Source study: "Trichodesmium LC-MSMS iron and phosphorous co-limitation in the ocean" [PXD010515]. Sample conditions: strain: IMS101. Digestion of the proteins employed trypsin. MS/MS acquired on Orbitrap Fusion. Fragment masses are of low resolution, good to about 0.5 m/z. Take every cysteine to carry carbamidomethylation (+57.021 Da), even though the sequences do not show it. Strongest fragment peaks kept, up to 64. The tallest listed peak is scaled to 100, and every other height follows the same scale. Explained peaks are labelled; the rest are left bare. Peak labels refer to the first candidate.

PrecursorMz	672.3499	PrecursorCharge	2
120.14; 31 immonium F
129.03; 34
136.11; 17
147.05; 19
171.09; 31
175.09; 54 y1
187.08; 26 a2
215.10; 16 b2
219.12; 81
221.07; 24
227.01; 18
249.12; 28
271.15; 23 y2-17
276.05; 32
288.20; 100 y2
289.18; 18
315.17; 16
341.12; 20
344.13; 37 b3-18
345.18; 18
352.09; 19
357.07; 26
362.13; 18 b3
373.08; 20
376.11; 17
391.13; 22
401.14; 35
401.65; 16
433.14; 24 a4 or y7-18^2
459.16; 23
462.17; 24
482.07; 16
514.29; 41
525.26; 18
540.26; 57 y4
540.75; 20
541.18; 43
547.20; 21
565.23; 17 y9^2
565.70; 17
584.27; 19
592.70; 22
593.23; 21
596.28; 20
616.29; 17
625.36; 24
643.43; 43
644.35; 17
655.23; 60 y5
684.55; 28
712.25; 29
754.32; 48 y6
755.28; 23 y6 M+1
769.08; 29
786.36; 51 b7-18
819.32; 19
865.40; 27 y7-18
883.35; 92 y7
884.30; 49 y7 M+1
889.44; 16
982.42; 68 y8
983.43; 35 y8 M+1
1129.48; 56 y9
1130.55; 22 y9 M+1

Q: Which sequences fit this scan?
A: {"LTFVEVDHDLR": "secure, 99%"}

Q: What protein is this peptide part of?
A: Mg-protoporphyrin IX chelatase (Tery_3622, Q10YI2), residues 312 to 322.

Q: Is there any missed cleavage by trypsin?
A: Zero missed sites.